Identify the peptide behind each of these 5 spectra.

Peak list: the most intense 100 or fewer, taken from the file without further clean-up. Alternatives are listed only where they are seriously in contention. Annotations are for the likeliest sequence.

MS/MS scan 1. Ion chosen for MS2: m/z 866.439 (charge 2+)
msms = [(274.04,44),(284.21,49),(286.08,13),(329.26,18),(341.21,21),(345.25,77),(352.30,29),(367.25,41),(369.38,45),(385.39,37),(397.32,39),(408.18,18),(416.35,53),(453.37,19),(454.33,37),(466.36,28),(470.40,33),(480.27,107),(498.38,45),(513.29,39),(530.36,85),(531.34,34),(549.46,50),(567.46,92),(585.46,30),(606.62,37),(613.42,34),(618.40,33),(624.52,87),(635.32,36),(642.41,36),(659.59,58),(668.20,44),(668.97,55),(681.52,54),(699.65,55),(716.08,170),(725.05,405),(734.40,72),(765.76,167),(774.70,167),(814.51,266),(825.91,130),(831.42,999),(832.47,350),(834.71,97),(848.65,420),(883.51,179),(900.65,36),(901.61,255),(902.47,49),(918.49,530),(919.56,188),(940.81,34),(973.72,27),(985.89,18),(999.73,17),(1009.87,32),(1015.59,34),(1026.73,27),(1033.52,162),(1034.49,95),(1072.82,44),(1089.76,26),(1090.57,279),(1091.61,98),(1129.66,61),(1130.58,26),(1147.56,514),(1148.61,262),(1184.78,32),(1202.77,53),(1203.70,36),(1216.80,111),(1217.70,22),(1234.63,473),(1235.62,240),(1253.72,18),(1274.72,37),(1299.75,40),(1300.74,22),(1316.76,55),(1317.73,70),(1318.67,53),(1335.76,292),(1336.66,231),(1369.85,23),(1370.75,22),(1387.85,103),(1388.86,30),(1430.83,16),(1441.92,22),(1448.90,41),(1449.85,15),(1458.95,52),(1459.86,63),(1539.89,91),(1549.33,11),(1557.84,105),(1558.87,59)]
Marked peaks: 284.21 = b3, 345.25 = y3, 369.38 = a4, 397.32 = b4, 416.35 = y4, 470.40 = a5, 480.27 = b5-H2O, 498.38 = b5, 513.29 = y5-NH3, 530.36 = y5, 531.34 = y5 13C, 567.46 = b6-H2O, 585.46 = b6, 624.52 = b7-H2O, 642.41 = b7, 681.52 = b8-H2O, 716.08 = y15-H2O 2+, 725.05 = y15 2+, 734.40 = y7, 774.70 = y16 2+, 814.51 = b9, 831.42 = y8, 832.47 = y8 13C, 883.51 = b10-H2O, 901.61 = b10, 902.47 = b10 13C, 918.49 = y9, 919.56 = y9 13C, 1015.59 = y10-H2O, 1033.52 = y10, 1034.49 = y10 13C, 1090.57 = y11, 1091.61 = y11 13C, 1129.66 = y12-H2O, 1147.56 = y12, 1148.61 = y12 13C, 1184.78 = b13-H2O, 1202.77 = b13, 1203.70 = b13 13C, 1234.63 = y13, 1235.62 = y13 13C, 1299.75 = b14-NH3, 1300.74 = b14-NH3 13C, 1316.76 = b14, 1317.73 = y14-H2O, 1335.76 = y14, 1336.66 = y14 13C, 1369.85 = b15-H2O, 1387.85 = b15, 1388.86 = b15 13C, 1539.89 = b17-H2O, 1557.84 = b17, 1558.87 = b17 13C
Hits:
* IAVLTSGGDSPGM[+15.9949]NAAVR | 0.95

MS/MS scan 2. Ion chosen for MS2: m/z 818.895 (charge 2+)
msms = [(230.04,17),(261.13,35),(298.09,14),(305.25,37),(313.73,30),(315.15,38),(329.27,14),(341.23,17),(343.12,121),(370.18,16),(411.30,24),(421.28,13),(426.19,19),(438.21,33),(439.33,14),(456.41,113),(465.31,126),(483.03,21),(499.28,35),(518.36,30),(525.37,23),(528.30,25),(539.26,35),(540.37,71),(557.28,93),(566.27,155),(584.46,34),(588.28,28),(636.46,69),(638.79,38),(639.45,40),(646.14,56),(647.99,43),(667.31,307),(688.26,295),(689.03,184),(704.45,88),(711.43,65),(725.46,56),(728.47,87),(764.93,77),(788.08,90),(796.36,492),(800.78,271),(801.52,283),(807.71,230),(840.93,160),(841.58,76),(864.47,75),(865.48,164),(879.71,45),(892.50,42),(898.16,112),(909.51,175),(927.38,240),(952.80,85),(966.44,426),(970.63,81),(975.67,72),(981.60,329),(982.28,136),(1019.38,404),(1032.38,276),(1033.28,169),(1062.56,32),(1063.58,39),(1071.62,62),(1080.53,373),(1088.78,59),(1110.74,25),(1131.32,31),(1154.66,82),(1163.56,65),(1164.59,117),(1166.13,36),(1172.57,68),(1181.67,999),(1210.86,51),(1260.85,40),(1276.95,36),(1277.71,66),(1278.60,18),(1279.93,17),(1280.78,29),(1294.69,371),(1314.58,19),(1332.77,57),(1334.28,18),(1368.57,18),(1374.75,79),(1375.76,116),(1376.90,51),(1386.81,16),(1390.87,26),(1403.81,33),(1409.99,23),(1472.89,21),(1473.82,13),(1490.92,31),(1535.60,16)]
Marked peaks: 305.25 = y3, 315.15 = a3, 343.12 = b3, 438.21 = b4-H2O, 456.41 = b4, 465.31 = y4, 539.26 = b5-H2O, 540.37 = b5-NH3, 557.28 = b5, 566.27 = y5, 647.99 = y12 2+, 667.31 = y6, 704.45 = y13 2+, 711.43 = b7-NH3, 728.47 = b7, 796.36 = y7, 841.58 = b8, 892.50 = y8-NH3, 909.51 = y8, 966.44 = y9, 970.63 = b9, 1062.56 = y10-H2O, 1063.58 = y10-NH3, 1071.62 = b10, 1080.53 = y10, 1154.66 = b11-H2O, 1163.56 = y11-H2O, 1164.59 = y11-NH3, 1172.57 = b11, 1181.67 = y11, 1277.71 = y12-NH3, 1278.60 = y12-NH3 13C, 1294.69 = y12, 1314.58 = b12-H2O, 1332.77 = b12, 1403.81 = b13
Hits:
* DNIITNGLETTC[+57.0215]ASK | 0.99

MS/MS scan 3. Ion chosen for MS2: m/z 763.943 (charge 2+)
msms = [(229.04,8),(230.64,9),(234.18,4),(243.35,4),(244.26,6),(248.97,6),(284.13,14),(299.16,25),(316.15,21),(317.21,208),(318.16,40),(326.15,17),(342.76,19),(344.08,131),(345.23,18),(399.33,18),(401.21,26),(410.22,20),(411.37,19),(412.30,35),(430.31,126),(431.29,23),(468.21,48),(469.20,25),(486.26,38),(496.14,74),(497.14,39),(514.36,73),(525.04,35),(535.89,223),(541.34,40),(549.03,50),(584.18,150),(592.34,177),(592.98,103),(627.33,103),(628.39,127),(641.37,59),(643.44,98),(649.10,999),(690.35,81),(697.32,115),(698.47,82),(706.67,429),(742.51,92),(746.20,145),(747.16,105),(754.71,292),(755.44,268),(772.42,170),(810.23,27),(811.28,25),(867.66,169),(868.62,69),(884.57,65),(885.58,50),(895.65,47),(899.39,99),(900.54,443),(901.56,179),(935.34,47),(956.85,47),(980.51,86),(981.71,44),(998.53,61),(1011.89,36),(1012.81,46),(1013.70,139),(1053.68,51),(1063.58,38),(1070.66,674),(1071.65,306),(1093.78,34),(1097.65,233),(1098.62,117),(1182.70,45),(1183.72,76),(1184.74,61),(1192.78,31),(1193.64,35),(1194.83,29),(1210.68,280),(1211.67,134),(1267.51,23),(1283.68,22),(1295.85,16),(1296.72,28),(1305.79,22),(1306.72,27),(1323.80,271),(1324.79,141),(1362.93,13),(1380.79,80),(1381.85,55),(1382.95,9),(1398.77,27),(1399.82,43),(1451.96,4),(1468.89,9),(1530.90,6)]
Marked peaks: 299.16 = y3-H2O, 316.15 = a3, 317.21 = y3, 326.15 = b3-H2O, 344.08 = b3, 412.30 = y4-H2O, 430.31 = y4, 431.29 = y4 13C, 486.26 = a5, 514.36 = b5, 535.89 = y10 2+, 592.34 = y11 2+, 627.33 = b6, 643.44 = y6, 649.10 = y12 2+, 706.67 = y13 2+, 754.71 = parent-H2O 2+, 772.42 = y7, 884.57 = b8, 900.54 = y8, 901.56 = y8 13C, 980.51 = b9-H2O, 981.71 = b9-H2O 13C, 998.53 = b9, 1013.70 = y9, 1053.68 = y10-NH3, 1070.66 = y10, 1071.65 = y10 13C, 1097.65 = b10, 1098.62 = b10 13C, 1182.70 = a11, 1183.72 = y11, 1184.74 = y11 13C, 1192.78 = b11-H2O, 1193.64 = b11-NH3, 1194.83 = b11-NH3 13C, 1210.68 = b11, 1211.67 = b11 13C, 1305.79 = b12-H2O, 1306.72 = b12-NH3, 1323.80 = b12, 1324.79 = b12 13C, 1380.79 = b13, 1381.85 = b13 13C
Hits:
* DDLLGLKENVIIGK | 0.99

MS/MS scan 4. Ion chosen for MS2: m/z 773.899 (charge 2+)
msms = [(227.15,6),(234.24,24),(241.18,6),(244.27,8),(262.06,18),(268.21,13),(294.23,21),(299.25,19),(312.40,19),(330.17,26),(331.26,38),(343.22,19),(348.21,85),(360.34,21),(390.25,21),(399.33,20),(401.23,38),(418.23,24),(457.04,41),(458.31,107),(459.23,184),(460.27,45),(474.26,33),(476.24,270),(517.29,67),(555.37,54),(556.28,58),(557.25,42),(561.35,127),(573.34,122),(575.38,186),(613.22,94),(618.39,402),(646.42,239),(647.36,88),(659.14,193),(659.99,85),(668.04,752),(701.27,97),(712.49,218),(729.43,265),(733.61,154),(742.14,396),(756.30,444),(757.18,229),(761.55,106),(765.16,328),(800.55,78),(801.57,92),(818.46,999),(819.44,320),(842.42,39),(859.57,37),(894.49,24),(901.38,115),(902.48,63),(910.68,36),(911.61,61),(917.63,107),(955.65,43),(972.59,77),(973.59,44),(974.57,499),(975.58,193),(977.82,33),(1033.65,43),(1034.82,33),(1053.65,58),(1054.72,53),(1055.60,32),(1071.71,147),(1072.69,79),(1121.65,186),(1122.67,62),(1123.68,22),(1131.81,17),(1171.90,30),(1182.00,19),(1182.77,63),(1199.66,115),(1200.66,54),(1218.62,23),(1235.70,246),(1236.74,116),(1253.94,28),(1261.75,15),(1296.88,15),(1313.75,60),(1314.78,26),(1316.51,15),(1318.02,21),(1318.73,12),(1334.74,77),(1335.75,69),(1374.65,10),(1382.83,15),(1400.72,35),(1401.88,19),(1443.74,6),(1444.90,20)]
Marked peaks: 234.24 = y2, 294.23 = b3-H2O, 330.17 = y3-H2O, 331.26 = y3-NH3, 348.21 = y3, 458.31 = y4-H2O, 459.23 = y9 2+ or y4-NH3, 476.24 = y4, 555.37 = b5-H2O, 556.28 = b5-NH3, 561.35 = y11 2+, 573.34 = b5, 575.38 = y5, 613.22 = b6-NH3, 618.39 = y12 2+, 646.42 = y6, 647.36 = y6 13C, 668.04 = y13 2+, 712.49 = b7-NH3, 729.43 = b7, 761.55 = y7, 765.16 = parent-H2O 2+, 800.55 = y8-H2O, 818.46 = y8, 819.44 = y8 13C, 901.38 = b9, 902.48 = b9 13C, 917.63 = y9, 955.65 = b10-NH3, 972.59 = b10, 973.59 = b10 13C, 974.57 = y10, 975.58 = y10 13C, 1053.65 = b11-H2O, 1071.71 = b11, 1072.69 = b11 13C, 1121.65 = y11, 1122.67 = y11 13C, 1182.77 = b12-NH3, 1199.66 = b12, 1200.66 = b12 13C, 1218.62 = y12-NH3, 1235.70 = y12, 1236.74 = y12 13C, 1313.75 = b13, 1314.78 = b13 13C, 1334.74 = y13, 1335.75 = y13 13C, 1400.72 = b14, 1401.88 = b14 13C
Hits:
* IVVNM[+15.9949]GVGDAVQNSK | 0.99

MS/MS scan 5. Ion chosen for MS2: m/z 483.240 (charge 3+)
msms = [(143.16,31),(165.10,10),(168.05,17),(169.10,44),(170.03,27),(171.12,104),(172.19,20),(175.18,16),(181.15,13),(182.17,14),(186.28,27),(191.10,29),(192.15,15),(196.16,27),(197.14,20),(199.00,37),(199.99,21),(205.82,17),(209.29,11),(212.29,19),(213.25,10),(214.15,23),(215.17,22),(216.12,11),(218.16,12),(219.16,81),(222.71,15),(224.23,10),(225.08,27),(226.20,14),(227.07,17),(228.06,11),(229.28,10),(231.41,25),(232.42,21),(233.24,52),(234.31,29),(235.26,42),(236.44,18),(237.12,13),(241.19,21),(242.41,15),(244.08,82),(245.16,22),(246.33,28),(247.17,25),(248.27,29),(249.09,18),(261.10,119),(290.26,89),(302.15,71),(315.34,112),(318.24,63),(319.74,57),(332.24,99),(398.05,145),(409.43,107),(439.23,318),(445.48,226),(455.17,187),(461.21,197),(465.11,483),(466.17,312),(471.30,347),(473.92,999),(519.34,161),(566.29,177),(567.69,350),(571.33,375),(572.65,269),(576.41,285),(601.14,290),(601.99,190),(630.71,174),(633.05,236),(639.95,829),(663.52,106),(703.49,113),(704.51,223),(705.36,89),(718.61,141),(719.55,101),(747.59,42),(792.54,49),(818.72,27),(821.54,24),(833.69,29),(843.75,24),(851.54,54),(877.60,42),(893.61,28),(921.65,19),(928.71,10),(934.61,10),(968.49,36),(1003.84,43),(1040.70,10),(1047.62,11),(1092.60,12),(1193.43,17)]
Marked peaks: 143.16 = a2, 171.12 = b2, 244.08 = y2, 315.34 = y3, 439.23 = y9 2+, 465.11 = b10 2+, 519.34 = y5, 567.69 = b12 2+, 571.33 = b6, 576.41 = y6, 877.60 = y9, 968.49 = b11-H2O
Hits:
* GLETAVGDEGGFAPK | 0.99

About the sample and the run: Source organism: Staphylococcus aureus subsp. aureus str. Newman. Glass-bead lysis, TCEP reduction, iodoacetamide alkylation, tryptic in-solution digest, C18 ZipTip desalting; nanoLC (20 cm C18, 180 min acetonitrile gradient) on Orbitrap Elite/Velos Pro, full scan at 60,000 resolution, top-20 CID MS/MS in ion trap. Proteins were subjected to digestion with trypsin. Fragment m/z values are accurate only to about 0.5.